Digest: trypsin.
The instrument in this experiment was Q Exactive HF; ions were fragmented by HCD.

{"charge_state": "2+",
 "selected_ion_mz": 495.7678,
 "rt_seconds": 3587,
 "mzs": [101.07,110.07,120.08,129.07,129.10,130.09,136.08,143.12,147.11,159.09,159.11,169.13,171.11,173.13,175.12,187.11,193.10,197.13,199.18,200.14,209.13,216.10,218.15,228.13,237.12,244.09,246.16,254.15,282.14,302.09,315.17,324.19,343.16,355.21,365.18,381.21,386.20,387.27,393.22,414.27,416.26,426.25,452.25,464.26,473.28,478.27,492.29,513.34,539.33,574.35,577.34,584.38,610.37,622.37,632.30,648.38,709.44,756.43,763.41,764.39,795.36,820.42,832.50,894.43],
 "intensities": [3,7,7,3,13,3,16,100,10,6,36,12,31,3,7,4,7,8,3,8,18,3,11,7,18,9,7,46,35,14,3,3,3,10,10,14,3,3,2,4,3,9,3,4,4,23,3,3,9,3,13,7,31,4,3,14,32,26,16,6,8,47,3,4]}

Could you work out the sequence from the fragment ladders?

The precursor appears at m/z 495.7678 with charge 2+; its neutral mass is 989.521 Da.

From a start of water plus a proton (19.018), the y ions read from the C-terminal end:
y1 147.11: +128.09 = K
y2 218.15: +71.04 = A
y3 365.18: +147.03 = M(+15.99)
y4 478.27: +113.09 = L/I
y5 577.34: +99.07 = V
y6 648.38: +71.04 = A
y7 763.41: +115.03 = D
y8 820.42: +57.01 = G
Subtracting the last y ion from MH+: 170.11 = possibly A + V, or G + L/I

The b series is read from the N-terminus and starts from a proton (1.007):
b2 171.11: +170.10 = possibly A + V, or G + L/I
b3 228.13: +57.02 = G
b4 343.16: +115.03 = D

Result: [170.10]GDAVLM[+15.9949]AK, incomplete where a mass is shown. Any L could be I.

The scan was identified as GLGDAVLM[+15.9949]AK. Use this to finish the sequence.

Gap 170.10 -> GL (170.106)
The whole peptide comes to 989.522 Da, against 989.521 measured.

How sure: almost certain
Identified fragments:
129.10 → y1-H2O
130.09 → y1-NH3
143.12 → a2
147.11 → y1
171.11 → b2
200.14 → a3
218.15 → y2
228.13 → b3
244.09 → int GDA
315.17 → a4
343.16 → b4
365.18 → y3
414.27 → y4-CH4SO
478.27 → y4
513.34 → y5-CH4SO
577.34 → y5
584.38 → y6-CH4SO
648.38 → y6
756.43 → y8-CH4SO
763.41 → y7
820.42 → y8